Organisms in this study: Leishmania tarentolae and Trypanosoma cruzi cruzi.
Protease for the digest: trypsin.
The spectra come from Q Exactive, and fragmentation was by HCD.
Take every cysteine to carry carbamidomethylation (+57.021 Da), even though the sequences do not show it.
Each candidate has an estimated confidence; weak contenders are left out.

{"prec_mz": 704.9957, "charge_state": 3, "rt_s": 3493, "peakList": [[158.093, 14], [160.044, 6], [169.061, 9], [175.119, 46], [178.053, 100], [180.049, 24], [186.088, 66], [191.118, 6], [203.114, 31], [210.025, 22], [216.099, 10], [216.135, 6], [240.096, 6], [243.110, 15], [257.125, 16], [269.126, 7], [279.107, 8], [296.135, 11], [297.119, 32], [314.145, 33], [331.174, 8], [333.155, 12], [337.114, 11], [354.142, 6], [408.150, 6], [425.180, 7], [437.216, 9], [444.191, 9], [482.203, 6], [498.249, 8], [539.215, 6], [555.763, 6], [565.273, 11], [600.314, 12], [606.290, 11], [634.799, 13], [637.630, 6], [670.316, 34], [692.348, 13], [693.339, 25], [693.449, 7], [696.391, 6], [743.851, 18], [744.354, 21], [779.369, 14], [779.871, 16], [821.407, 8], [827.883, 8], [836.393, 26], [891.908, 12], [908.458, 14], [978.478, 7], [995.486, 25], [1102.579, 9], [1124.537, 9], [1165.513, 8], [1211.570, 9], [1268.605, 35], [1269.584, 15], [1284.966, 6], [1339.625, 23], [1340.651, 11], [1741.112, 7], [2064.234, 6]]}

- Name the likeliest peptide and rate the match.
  {"GAGQQNAFAGSESSKQQFDR": "99%"}

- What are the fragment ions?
  b3 (186.09); y1 (175.12); y12^2+ (670.32); b4 (314.15); b4-NH3 (297.12); y15^2+ (836.39); y5 (693.34); y8 (995.49); y12 (1339.63); y13^2+ iso1 (744.35); y13^2+ (743.85); int. QQ (257.13); y14^2+ iso1 (779.87); int. QN (243.11); y7 (908.46); a3 (158.09); y14^2+ (779.37); y11^2+ (634.80); y16-NH3^2+ (891.91); int. NAF (333.16); b4-H2O (296.14); y10^2+ (606.29); y4 (565.27); int. AGS (216.10); y10 (1211.57); y3 (437.22); y9 (1124.54); y8^2+ (498.25); y15-NH3^2+ (827.88); b5-NH3 (425.18); y8-NH3 (978.48); b6-NH3 (539.22); int. SK (216.14)

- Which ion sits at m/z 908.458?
  At m/z 908.458: y7, corresponding to the last 7 residues (SKQQFDR), charge 1+.

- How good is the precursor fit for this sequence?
  That is an error of +1.5 ppm, since the calculated m/z is 704.9946.